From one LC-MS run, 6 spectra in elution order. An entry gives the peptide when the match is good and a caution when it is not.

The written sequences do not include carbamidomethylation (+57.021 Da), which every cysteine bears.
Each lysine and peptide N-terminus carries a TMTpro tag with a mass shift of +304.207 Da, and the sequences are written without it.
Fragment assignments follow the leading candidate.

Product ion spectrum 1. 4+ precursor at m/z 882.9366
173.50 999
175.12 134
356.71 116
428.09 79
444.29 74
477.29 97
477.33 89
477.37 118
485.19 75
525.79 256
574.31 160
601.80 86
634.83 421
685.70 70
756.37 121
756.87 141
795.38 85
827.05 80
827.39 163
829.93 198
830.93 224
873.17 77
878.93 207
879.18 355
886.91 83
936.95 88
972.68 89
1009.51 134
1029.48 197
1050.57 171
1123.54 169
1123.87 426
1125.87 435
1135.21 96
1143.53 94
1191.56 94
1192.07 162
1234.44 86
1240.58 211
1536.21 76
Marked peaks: 175.12 is y1+; 356.71 is y6++; 525.79 is b6++; 574.31 is b7++; 634.83 is y12++; 756.37 is y15++; 756.87 is y15++ 13C; 827.05 is y24+++; 827.39 is y24+++ 13C; 829.93 is b12++; 1009.51 is b15++; 1050.57 is b6+; 1191.56 is y23++; 1192.07 is y23++ 13C
Sequences that fit: {"RPQYSNPPVQ(deam)GEVMEGADNQGAGEQGRPVR": 0.45}

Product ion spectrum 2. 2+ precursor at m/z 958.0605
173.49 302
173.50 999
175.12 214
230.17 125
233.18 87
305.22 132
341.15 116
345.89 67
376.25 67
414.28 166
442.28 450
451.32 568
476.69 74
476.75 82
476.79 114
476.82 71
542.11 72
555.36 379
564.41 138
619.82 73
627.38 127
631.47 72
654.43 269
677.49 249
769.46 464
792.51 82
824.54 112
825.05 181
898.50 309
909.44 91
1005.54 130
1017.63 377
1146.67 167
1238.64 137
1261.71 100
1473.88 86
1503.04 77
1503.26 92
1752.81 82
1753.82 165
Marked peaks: 305.22 is intact tag; 341.15 is internal PQN(deam); 414.28 is a1+; 442.28 is b1+; 451.32 is y1+; 555.36 is b2+; 564.41 is y2+; 619.82 is b8++; 654.43 is b3+; 677.49 is y3+; 769.46 is b4+; 792.51 is y4+; 898.50 is b5+; 1017.63 is y6+; 1146.67 is y7+; 1238.64 is b8+; 1261.71 is y8+
Sequences that fit: {"HLVDEPQN(deam)LIK": 0.95}
Taxon: Bos taurus

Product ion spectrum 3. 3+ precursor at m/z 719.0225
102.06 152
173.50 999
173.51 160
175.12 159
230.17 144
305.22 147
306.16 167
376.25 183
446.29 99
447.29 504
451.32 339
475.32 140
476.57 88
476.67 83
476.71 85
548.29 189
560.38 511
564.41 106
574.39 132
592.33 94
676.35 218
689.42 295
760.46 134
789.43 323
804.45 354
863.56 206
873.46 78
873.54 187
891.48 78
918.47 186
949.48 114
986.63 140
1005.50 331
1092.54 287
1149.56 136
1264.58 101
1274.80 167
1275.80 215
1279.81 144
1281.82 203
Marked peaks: 102.06 is immonium E; 175.12 is y1+; 305.22 is intact tag; 306.16 is y2+; 376.25 is b1+; 447.29 is b2+; 548.29 is y4+; 560.38 is b3+; 676.35 is y5+; 689.42 is b4+; 789.43 is y6+; 804.45 is b5+; 891.48 is b6+; 918.47 is y7+; 1005.50 is y8+; 1092.54 is y9+; 1149.56 is y10+; 1264.58 is y11+
Sequences that fit: {"AALEDSN(deam)GSSELQEIMR": 0.90}
Taxon: Mus musculus

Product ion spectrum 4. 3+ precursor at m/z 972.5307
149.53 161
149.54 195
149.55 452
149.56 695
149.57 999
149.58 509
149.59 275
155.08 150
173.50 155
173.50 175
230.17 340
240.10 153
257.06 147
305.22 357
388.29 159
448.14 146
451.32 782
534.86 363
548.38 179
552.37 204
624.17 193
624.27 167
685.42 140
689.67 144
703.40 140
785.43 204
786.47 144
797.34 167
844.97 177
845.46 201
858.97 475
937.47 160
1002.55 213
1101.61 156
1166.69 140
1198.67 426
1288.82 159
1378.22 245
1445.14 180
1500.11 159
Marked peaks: 305.22 is intact tag; 451.32 is y1+; 685.42 is y3+; 785.43 is b9++; 786.47 is y4+; 858.97 is b10++; 937.47 is b6+; 1002.55 is y6+; 1101.61 is y7+; 1198.67 is y8+
Sequences that fit: {"ELSMGDKEAFPVSETSFK picked at isotope +1": 0.90}
Taxon: Mus musculus

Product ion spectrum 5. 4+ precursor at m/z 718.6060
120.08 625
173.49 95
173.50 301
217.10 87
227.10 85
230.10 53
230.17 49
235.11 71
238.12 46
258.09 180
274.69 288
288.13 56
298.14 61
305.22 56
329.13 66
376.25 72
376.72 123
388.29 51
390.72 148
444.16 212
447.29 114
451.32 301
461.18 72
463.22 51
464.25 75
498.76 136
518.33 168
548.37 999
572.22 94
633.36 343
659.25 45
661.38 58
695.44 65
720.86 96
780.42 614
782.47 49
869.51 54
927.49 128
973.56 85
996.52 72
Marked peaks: 120.08 is immonium F; 217.10 is internal FS-H2O; 230.10 is internal PC-CO; 235.11 is internal FS; 258.09 is internal PC; 274.69 is y2++; 305.22 is intact tag; 329.13 is internal PCA; 376.25 is b1+; 444.16 is internal PCAD; 447.29 is b2+; 451.32 is y1+; 518.33 is b3+; 548.37 is y2+; 572.22 is internal PCADQ; 633.36 is b4+; 659.25 is internal PCADQS; 695.44 is y3+; 720.86 is y10++; 780.42 is b5+; 782.47 is y4+; 869.51 is y5+; 927.49 is b6+; 996.52 is b7-H2O+
Sequences that fit: {"AAAN(deam)FFSASCVPCADQSSFPK": 0.99}
Taxon: Bos taurus

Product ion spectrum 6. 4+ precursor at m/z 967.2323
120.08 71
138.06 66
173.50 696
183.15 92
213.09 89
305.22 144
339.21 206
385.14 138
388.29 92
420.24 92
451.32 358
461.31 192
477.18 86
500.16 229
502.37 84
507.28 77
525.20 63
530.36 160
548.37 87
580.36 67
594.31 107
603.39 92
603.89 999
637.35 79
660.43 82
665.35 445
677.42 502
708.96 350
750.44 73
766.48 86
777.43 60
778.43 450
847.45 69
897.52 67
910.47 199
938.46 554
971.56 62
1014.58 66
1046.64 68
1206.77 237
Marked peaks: 120.08 is immonium F; 213.09 is internal PD; 305.22 is intact tag; 339.21 is y3++; 385.14 is internal PDGD; 420.24 is b1+; 451.32 is y1+; 500.16 is internal PDGDD; 502.37 is internal PK-CO; 507.28 is b2+; 525.20 is internal FFDD; 530.36 is internal PK; 580.36 is y2+; 594.31 is b3+; 603.89 is y5++; 637.35 is a4+; 660.43 is y6++; 665.35 is b4+; 677.42 is y3+; 708.96 is y7++; 750.44 is a5+; 766.48 is y8++; 778.43 is b5+; 897.52 is y10++; 910.47 is a6+; 938.46 is b6+; 1014.58 is y12++; 1206.77 is y5+
Sequences that fit: {"DSSALCPDGDDVEGDSFFDDPIPKPEK picked at isotope +1": 0.99}
Taxon: Mus musculus

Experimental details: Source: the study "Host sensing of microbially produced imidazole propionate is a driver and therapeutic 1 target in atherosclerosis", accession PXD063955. Biological source: Mus musculus. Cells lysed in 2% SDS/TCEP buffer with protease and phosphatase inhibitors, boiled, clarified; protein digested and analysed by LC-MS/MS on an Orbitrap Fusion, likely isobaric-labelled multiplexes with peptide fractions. Protease used: trypsin. MS instrument: Orbitrap Fusion | fragmentation: HCD.